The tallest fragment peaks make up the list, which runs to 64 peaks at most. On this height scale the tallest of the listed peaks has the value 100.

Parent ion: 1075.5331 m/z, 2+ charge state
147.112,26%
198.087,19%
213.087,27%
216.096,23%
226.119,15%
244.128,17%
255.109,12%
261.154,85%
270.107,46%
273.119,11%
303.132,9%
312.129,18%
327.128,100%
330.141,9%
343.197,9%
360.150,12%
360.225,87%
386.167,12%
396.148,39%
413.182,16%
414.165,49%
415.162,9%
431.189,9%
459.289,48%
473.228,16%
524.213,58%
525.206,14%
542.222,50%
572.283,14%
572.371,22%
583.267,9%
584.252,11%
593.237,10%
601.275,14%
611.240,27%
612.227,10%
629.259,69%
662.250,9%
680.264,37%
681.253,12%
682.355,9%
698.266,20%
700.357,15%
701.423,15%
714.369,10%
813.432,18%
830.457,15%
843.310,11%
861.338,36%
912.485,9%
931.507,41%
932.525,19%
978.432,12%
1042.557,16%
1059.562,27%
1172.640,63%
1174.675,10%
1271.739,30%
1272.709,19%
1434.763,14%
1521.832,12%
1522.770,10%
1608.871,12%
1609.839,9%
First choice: TQ[Ammonia-loss]GGSQSSYVLQTEELVVNK, medium
Peaks accounted for: 147.112: y1; 261.154: y2; 360.225: y3; 459.289: y4; 572.371: y5; 701.423: y6; 830.457: y7; 931.507: y8; 1059.562: y9; 1172.640: y10; 1271.739: y11; 1434.763: y12; 1521.832: y13; 1608.871: y14; 912.485: y16^2; 213.087: b2; 270.107: b3; 327.128: b4; 414.165: b5; 542.222: b6; 629.259: b7; 978.432: b10; 244.128: y2-NH3; 343.197: y3-NH3; 813.432: y7-NH3; 1042.557: y9-NH3; 396.148: b5-H2O; 524.213: b6-H2O; 611.240: b7-H2O; 612.227: b7-NH3; 698.266: b8-H2O; 861.338: b9-H2O; 386.167: a5; 198.087: internal SQ-H2O; 216.096: internal SQ; 255.109: internal GSQ-H2O; 273.119: internal GSQ; 303.132: internal SQS; 330.141: internal GGSQ; 360.150: internal GSQS

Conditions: The analysed material came from Homo sapiens. The protease here was trypsin. Tandem mass spectra were obtained on Q Exactive HF.